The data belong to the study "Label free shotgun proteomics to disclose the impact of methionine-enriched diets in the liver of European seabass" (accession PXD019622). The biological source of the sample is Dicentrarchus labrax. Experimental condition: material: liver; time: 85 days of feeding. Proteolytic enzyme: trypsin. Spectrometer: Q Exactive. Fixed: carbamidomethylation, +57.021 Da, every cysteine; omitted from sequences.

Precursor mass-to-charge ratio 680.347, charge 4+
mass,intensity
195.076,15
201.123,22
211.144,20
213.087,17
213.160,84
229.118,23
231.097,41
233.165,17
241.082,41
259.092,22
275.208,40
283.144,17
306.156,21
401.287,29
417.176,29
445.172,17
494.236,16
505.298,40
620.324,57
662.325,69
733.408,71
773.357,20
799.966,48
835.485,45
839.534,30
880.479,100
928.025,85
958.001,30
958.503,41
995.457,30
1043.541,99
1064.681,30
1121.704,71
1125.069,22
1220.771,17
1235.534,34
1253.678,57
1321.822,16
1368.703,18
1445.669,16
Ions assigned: int(VE-28) 201.123, int(PL) 211.144, int(DP) 213.087, b2 213.160, int(VE) 229.118, int(TE) 231.097, int(EE-18) 241.082, int(EE) 259.092, y2 275.208, int(PAH) 306.156, int(HIQD) 494.236, y4 505.298, y5 620.324, int(PAHIQD) 662.325, y6 733.408, b14-17(2+) 773.357, y7 880.479, y16(2+) 958.001, y16(2+) isotope 958.503, y8 1043.541, y10 1253.678, y11 1368.703
Potential peptides: {"LVEEGFEPAHIQDPLYFLDTEKK": "probable"}
Molecular formula: C126H188N28O39; Source protein: long-chain-fatty-acid--CoA ligase (zgc:101540, A0A8C4EJM4); Protein positions: 588-610; Species: Dicentrarchus labrax; Residues whose order the peaks leave open: L1-V2, E3-E7, P8-Q12, P14-L15, T20-E21
Probably mixed in: ALGGAAGGYTVGPKPLIDLLR, 3+, precursor 680.39. Ions: y3 401.287, y7 839.534, y9 1064.681, y10 1121.704, y11 1220.771, y12 1321.822